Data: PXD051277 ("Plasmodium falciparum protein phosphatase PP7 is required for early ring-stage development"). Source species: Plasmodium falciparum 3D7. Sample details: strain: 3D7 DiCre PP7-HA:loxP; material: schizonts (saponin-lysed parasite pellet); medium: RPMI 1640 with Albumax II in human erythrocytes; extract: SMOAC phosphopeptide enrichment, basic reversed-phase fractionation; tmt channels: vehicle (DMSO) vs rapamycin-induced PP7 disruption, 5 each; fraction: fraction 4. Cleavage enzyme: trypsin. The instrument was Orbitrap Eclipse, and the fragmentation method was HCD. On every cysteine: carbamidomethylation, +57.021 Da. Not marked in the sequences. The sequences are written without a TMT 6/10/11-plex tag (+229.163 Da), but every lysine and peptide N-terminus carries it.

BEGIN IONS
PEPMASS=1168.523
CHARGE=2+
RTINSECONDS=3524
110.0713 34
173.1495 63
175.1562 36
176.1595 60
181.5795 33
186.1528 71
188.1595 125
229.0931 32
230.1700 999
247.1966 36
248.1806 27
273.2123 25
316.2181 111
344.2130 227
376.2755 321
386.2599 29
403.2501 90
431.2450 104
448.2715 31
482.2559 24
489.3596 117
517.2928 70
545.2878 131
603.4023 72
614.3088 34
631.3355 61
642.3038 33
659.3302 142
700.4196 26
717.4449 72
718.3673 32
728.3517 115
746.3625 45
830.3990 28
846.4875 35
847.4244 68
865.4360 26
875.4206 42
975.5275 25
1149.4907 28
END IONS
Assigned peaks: 376.28: y1, 489.36: y2, 603.40: y3, 717.44: y4, 846.49: y5, 975.53: y6, 344.21: b1, 431.25: b2, 545.29: b3, 659.33: b4, 700.42: y4-NH3, 642.30: b4-NH3, 728.35: b5-H3PO4, 875.42: b6-H3PO4, 1149.49: b8-H3PO4, 316.22: a1, 403.25: a2, 517.29: a3, 631.34: a4, 229.09: int(NN), 230.17: tag ion
Best candidate: NSNNS(+79.97)FCNNEENNLK
Reliability: very strong, 99%
Next best: none close
Mods: phosphorylation on S5
Molecular formula: C86[13C]8H149N26[15N]2O37PS
Matched intensity: 78%
Backbone bonds with an ion: 10 of 14
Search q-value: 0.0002
Protein: carbamoyl-phosphate synthase (ammonia) (PF3D7_1308200, Q8IEN3)
Organism: Plasmodium falciparum
Measured neutral mass: 2335.031 Da